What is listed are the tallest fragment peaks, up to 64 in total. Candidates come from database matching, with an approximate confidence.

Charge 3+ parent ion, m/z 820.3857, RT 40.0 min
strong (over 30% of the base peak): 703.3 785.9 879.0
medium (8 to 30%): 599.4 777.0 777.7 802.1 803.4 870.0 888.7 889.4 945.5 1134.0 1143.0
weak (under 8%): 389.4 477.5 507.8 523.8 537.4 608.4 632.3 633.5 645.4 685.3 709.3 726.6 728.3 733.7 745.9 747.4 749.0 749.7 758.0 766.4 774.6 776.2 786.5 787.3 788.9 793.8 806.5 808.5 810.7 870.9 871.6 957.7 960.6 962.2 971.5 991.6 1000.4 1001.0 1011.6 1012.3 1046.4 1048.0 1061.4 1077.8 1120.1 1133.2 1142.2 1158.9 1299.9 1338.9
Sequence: AC[Carbamidomethyl]DLGWWPNAELTGC[Carbamidomethyl]EPITIR (90%)
Modifications: carbamidomethylation on C2 and carbamidomethylation on C15
Calculated mass: 2458.1410 Da
Precursor mass error: -2.3 ppm
Explained intensity: 57%
Protein: Metabotropic glutamate receptor 1 (Grm1, P97772)
Location: 564-584
Organism: Mus musculus
Precursor neutral mass: 2458.135 Da
Order taken from the database: A1-W6, P8-T13, C15-E16, P17-I18, T19-I20
Peak identities:
| m/z | ion |
|---|---|
| 389.4 | y3 |
| 599.4 | y5 |
| 685.3 | b6-H2O |
| 703.3 | b6 |
| 758.0 | b13++ |
| 777.0 | y14-H2O++ |
| 785.9 | y14++ |
| 870.0 | y15-H2O++ |
| 879.0 | y15++ |
| 888.7 | y7 |
| 889.4 | b7 |
| 945.5 | y8 |
| 1134.0 | b20-H2O++ |
| 1143.0 | b20++ |

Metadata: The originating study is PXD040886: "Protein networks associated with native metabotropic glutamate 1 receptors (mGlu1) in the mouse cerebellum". This sample is of Mus musculus origin. Digestion enzyme: trypsin. Mass spectrometer: LTQ Orbitrap. Fragmentation method: CID. The fragment scans are low resolution (about ±0.5 m/z).